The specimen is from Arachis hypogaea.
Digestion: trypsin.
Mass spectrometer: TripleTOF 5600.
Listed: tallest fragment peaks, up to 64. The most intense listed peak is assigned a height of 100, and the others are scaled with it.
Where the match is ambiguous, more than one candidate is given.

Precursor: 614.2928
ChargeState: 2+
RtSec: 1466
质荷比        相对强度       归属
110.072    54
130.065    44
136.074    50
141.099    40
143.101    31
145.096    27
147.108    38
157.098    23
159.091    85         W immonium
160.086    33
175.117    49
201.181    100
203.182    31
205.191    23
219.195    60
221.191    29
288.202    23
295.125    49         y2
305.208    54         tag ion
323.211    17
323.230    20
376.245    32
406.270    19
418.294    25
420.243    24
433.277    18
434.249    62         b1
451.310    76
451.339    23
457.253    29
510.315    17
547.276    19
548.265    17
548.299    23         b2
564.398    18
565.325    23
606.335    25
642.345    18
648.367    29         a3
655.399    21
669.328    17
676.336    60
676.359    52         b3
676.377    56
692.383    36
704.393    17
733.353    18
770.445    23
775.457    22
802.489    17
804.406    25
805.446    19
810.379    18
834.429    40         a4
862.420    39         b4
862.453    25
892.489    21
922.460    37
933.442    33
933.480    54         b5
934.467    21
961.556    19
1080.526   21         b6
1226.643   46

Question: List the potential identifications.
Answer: [iTRAQ8plex]-ENQWAFE
ID confidence: 0.98

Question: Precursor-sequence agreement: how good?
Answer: A theoretical m/z of 614.3010 puts the error at -13.4 ppm.

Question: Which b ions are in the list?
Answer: b1, b2, b3, b4, b5 and b6.